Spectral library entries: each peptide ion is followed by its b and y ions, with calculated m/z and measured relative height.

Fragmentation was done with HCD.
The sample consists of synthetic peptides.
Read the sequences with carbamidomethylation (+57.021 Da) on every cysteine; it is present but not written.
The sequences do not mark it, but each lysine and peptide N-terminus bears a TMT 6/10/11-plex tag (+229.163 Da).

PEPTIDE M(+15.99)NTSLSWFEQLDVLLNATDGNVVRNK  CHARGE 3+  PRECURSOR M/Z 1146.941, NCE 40
323.71	2	y3^2+
376.28	19	y1
377.21	9	b1
422.78	4	y5^2+
490.32	18	y2
491.25	3	b2
508.31	74	y7^2+
565.83	3	y8^2+
592.30	10	b3
616.35	10	y9^2+
646.42	8	y3
651.87	5	y10^2+
679.33	19	b4
708.89	7	y11^2+
745.49	6	y4
765.43	12	y12^2+
792.41	30	b5
821.98	8	y13^2+
844.56	4	y5
871.51	11	y14^2+
879.44	49	b6
929.02	4	y15^2+
958.60	3	y6
985.57	5	y16^2+
1015.62	100	y7
1065.52	27	b7
1130.65	16	y8
1187.65	4	y19^2+
1212.59	12	b8
1231.70	25	y9
1302.73	25	y10
1341.63	9	b9
1416.78	36	y11
1469.69	3	b10
1529.86	24	y12
1531.81	5	y25^2+
1642.94	13	y13
1742.01	4	y14
1857.04	4	y15

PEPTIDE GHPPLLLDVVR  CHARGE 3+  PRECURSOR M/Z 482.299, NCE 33
175.12	11	y1
212.63	6	b2^2+
261.16	19	b3^2+
274.19	3	y2
287.19	15	b1
309.68	4	b4^2+
366.22	28	b5^2+
373.26	16	y3
422.77	7	b6^2+
424.25	100	b2
462.80	12	y8^2+
479.31	1	b7^2+
488.28	17	y4
511.32	39	y9^2+
521.30	3	b3
536.82	8	b8^2+
601.37	31	y5
714.45	38	y6
827.53	18	y7
924.59	33	y8
1021.64	4	y9

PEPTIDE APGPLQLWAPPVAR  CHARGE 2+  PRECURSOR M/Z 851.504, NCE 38
175.12	20	y1
246.16	4	y2
301.21	100	b1
398.26	4	b2
442.28	4	y4
455.28	11	b3
539.33	42	y5
610.37	19	y6
624.37	1	y11^2+
665.42	5	b5
701.40	14	y13^2+
793.48	9	b6
796.45	19	y7
906.56	8	b7
909.53	12	y8
1037.59	7	y9
1092.64	4	b8
1150.67	2	y10
1163.68	6	b9
1247.73	4	y11
1304.75	5	y12
1401.80	29	y13

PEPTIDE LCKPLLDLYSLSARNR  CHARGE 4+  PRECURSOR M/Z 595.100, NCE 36
175.12	12	y1
343.25	6	b1
430.78	25	b3^2+
535.84	19	b5^2+
540.30	44	y9^2+
592.39	6	b6^2+
603.33	6	y5
649.90	100	b7^2+
679.05	12	y15^3+
706.44	38	b8^2+
735.09	19	b15^3+
759.43	19	y13^2+
787.97	6	b9^2+
803.45	6	y7
831.49	6	b10^2+

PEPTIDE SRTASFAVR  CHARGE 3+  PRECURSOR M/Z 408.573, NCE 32
175.12	73	y1
237.16	14	b2^2+
246.65	4	y4^2+
274.19	11	y2
287.68	3	b3^2+
290.17	1	y5^2+
317.20	4	b1
323.20	2	b4^2+
345.22	40	y3
366.71	11	b5^2+
440.25	45	b6^2+
454.26	4	y8^2+
475.77	100	b7^2+
492.29	39	y4
525.30	29	b8^2+
579.32	54	y5
650.36	23	y6
732.42	2	b5
751.41	15	y7
879.49	6	b6
950.53	12	b7

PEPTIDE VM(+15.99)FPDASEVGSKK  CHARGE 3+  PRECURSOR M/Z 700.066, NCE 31
329.24	35	b1
376.28	26	y1
410.79	8	y3^2+
439.30	31	y4^2+
476.27	14	b2
488.83	53	y5^2+
553.35	8	y6^2+
596.87	9	y7^2+
623.34	18	b3
632.39	100	y8^2+
689.90	5	y9^2+
733.53	4	y2
738.43	65	y10^2+
811.96	26	y11^2+
820.57	8	y3
835.42	30	b5
861.96	6	b12^2+
877.59	25	y4
885.48	30	y12^2+
906.46	8	b6
976.66	9	y5
993.49	4	b7
1122.53	19	b8
1192.73	4	y7
1221.60	5	b9
1475.85	4	y10

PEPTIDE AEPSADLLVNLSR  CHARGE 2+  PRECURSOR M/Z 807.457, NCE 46
175.12	59	y1
262.15	10	y2
301.21	65	b1
375.24	8	y3
430.25	57	b2
489.28	10	y4
527.30	4	b3
588.35	7	y5
614.33	10	b4
685.37	8	b5
701.43	6	y6
800.40	100	b6
814.51	33	y7
913.48	30	b7
929.54	3	y8
1000.58	3	y9
1026.57	8	b8
1087.61	3	y10
1125.64	2	b9
1184.66	12	y11
1313.71	2	y12